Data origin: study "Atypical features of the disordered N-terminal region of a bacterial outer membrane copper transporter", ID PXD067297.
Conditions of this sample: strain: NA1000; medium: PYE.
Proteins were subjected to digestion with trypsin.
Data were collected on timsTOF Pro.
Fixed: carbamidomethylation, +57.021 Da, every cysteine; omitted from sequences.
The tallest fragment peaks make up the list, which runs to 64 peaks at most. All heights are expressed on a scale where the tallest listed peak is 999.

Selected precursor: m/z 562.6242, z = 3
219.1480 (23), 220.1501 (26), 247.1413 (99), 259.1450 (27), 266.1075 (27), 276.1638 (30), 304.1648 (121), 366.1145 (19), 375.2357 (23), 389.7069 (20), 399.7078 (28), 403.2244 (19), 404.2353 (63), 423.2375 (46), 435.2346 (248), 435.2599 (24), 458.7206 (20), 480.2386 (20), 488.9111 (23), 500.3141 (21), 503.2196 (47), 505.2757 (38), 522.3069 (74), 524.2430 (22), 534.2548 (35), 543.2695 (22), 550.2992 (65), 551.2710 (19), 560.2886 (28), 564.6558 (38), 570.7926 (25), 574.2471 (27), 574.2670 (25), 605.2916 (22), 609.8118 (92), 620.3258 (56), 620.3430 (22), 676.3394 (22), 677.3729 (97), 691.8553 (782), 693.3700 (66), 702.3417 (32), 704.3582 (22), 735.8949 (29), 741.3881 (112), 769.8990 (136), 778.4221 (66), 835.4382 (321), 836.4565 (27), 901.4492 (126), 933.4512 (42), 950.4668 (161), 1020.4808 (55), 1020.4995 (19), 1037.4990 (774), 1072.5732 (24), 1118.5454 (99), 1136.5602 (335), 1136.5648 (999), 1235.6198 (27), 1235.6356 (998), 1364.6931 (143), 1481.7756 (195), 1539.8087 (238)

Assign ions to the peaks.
[(219.1480, "int. VF-CO"), (247.1413, "int. VF"), (304.1648, "b3"), (435.2346, "y3"), (522.3069, "a5"), (550.2992, "b5"), (609.8118, "y11-NH3^2"), (677.3729, "y5"), (691.8553, "y12^2"), (741.3881, "y13^2"), (769.8990, "y14^2"), (778.4221, "y6"), (835.4382, "y7"), (950.4668, "y8"), (1020.4808, "y9-NH3"), (1037.4990, "y9"), (1118.5454, "y10-H2O"), (1136.5648, "y10"), (1235.6356, "y11"), (1364.6931, "y12-H2O"), (1481.7756, "y13")]

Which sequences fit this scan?
FGVFVVSDGTNKPYR
Conf.: secure, 99%

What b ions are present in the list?
b3 and b5.